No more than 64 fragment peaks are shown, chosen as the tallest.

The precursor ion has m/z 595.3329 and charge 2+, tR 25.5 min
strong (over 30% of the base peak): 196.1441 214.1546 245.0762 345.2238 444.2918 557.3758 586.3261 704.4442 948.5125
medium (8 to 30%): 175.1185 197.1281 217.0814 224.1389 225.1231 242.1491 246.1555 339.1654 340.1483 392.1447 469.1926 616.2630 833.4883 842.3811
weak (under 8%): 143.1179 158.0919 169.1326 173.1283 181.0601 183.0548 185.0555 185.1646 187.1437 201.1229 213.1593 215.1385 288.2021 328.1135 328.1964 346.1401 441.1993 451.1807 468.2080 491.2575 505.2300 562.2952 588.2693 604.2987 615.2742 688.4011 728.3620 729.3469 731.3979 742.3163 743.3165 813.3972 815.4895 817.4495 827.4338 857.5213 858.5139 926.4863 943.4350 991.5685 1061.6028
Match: QIDQ(deam)FLVVAR (confidence 0.99)
Monoisotopic mass: 1188.6503 Da | Mass error: +0.8 ppm | Backbone bonds with an ion: 9 of 9 | Observed mass: 1188.651 Da | Residues whose order the peaks leave open: none
Peak labels: 158.09 [y1-NH3+], 175.12 [y1+], 185.16 [internal LV-CO], 213.16 [internal LV], 214.15 [a2+], 217.08 [internal DQ(deam)-CO], 224.14 [b2-H2O+], 225.12 [b2-NH3+], 242.15 [b2+], 245.08 [internal DQ(deam)], 246.16 [y2+], 328.20 [y3-NH3+], 339.17 [b3-H2O+], 340.15 [b3-NH3+], 345.22 [y3+], 392.14 [internal DQ(deam)F], 444.29 [y4+], 468.21 [b4-H2O+], 469.19 [b4-NH3+], 505.23 [internal IDQ(deam)F], 557.38 [y5+], 586.33 [precursor-H2O++], 615.27 [b5-H2O+], 616.26 [b5-NH3+], 704.44 [y6+], 728.36 [b6-H2O+], 729.35 [b6-NH3+], 827.43 [b7-H2O+], 833.49 [y7+], 948.51 [y8+], 1061.60 [y9+]

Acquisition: Organism(s): Homo sapiens. Conditions of this sample: run type: fraction series; strain: Jurkat; material: cell lysate; extract: ubiquitinated peptides (COFRADIC enrichment); method: Q Exactive. The enzyme used for digestion was trypsin. Fragmentation type: HCD.